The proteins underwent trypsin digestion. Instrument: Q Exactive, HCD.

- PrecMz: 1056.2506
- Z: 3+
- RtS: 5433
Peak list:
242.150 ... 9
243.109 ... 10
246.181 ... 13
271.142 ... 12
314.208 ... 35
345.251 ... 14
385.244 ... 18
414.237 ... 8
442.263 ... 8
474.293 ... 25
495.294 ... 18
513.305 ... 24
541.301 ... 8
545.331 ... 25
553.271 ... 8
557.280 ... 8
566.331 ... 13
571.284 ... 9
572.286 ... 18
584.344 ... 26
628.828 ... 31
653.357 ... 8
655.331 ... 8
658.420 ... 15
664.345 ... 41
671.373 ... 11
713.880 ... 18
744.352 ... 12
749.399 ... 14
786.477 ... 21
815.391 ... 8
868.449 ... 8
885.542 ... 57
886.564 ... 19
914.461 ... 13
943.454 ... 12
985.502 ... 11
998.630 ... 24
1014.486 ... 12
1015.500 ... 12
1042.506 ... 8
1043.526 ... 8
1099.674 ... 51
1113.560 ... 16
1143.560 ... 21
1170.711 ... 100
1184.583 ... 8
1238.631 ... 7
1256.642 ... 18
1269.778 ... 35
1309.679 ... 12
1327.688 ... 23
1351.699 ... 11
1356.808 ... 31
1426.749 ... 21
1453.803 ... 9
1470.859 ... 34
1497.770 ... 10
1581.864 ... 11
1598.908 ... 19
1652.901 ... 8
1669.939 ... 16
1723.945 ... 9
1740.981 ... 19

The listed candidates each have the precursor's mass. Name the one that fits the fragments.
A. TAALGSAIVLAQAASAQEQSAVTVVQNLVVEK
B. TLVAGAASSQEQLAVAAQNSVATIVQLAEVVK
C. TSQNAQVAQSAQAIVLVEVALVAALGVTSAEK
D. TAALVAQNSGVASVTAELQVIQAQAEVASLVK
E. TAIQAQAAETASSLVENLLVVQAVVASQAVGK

B fits best. Match counts for b and y ions: 2 for A, 28 for B, 2 for C, 1 for D and 3 for E.

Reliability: 0.99
Interpreted peaks: {"y2 +VK": 246.181, "y3 +V": 345.251, "y4 +E": 474.293, "y5 +A": 545.331, "y6 +L": 658.420, "y7 +Q": 786.477, "y8 +V": 885.542, "y9 +I": 998.630, "y10 +T": 1099.674, "y11 +A": 1170.711, "y12 +V": 1269.778, "y13 +S": 1356.808, "y14 +N": 1470.859, "y15 +Q": 1598.908, "y16 +A": 1669.939, "y17 +A": 1740.981, "b3 +TLV": 314.208, "b4 +A": 385.244, "b5 +G": 442.263, "b6 +A": 513.305, "b7 +A": 584.344, "b8 +S": 671.373, "b11 +SQE": 1015.500, "b12 +Q": 1143.560, "b13 +L": 1256.642, "b14 +A": 1327.688, "b15 +V": 1426.749, "b16 +A": 1497.770, "y14-NH3": 1453.803, "y15-NH3": 1581.864, "y16-NH3": 1652.901, "y17-NH3": 1723.945, "b6-H2O": 495.294, "b7-H2O": 566.331, "b8-H2O": 653.357, "b10-H2O": 868.449, "b13-H2O": 1238.631, "b14-H2O": 1309.679, "QL internal": 242.150, "QN internal": 243.109, "AAQ internal": 271.142}